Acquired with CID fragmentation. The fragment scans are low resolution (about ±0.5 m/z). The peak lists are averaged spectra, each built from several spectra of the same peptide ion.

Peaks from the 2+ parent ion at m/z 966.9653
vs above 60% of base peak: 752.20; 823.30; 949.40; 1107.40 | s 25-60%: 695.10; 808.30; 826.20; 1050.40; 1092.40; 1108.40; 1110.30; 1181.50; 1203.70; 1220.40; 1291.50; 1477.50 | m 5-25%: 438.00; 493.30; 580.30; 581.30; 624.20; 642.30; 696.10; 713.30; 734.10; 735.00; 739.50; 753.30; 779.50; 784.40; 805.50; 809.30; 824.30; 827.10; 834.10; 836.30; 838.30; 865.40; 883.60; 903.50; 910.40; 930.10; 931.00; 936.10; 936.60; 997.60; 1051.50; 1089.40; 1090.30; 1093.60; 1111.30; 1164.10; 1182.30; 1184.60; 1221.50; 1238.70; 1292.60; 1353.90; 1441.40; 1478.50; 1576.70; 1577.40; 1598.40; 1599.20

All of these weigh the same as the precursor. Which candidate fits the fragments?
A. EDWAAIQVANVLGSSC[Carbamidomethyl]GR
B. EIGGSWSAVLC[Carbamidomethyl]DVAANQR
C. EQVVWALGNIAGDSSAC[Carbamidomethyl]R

C

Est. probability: 99%
Assignments: b4-H2O+ (438.00), y4+ (493.30), y5+ (580.30), y5+ iso1 (581.30), b5-H2O+ (624.20), b5+ (642.30), y6+ (695.10), b6+ (713.30), y7-H2O+ (734.10), y14++ (739.50), y7+ (752.20), y7+ iso1 (753.30), b7-H2O+ (808.30), y8+ (823.30), y8+ iso1 (824.30), b7+ (826.20), b7+ iso1 (827.10), y16++ (838.30), b8-H2O+ (865.40), b8+ (883.60), y9+ (936.10), b9+ (997.60), y10+ (1050.40), y10+ iso1 (1051.50), y11-H2O+ (1089.40), b10-H2O+ (1092.40), b10-H2O+ iso1 (1093.60), y11+ (1107.40), y11+ iso1 (1108.40), b10+ (1110.30), b10+ iso1 (1111.30), b11+ (1181.50), b11+ iso1 (1182.30), y12+ (1220.40), b12+ (1238.70), y13+ (1291.50), y13+ iso1 (1292.60), y14+ (1477.50), y14+ iso1 (1478.50), y15+ (1576.70)